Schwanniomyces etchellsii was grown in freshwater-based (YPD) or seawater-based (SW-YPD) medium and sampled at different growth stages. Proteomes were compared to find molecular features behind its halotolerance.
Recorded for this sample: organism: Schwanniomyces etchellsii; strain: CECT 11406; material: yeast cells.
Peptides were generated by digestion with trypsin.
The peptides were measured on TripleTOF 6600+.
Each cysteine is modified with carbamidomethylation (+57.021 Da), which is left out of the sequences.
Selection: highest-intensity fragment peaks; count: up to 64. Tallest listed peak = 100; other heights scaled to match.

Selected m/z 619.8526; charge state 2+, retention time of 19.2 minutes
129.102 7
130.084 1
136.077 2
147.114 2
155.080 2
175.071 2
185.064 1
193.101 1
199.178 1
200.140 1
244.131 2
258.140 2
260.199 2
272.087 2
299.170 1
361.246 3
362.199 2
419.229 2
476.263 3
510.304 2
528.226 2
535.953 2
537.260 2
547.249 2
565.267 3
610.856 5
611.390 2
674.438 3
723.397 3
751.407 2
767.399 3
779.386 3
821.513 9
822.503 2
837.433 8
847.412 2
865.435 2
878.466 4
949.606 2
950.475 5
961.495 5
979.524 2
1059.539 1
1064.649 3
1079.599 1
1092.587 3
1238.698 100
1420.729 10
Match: SSDKFTLVTLK
Assignment confidence: 99%
Mods: none; Molecular formula: C56H95N13O18; Calculated monoisotopic mass: 1237.6918 Da; Mass error: -0.9 ppm; Backbone bonds with an ion: 8 of 10
Fragment matches:
y1: 147.114
y2: 260.199
y3: 361.246
y6: 674.438
y7: 821.513
y8: 949.606
y9: 1064.649
b2: 175.071
b5: 565.267
b7: 779.386
b8: 878.466
b9: 979.524
b10: 1092.587
y1-H2O: 129.102
y1-NH3: 130.084
b3-H2O: 272.087
b5-H2O: 547.249
b9-H2O: 961.495
a7: 751.407
precursor-H2O(2+): 610.856
precursor: 1238.698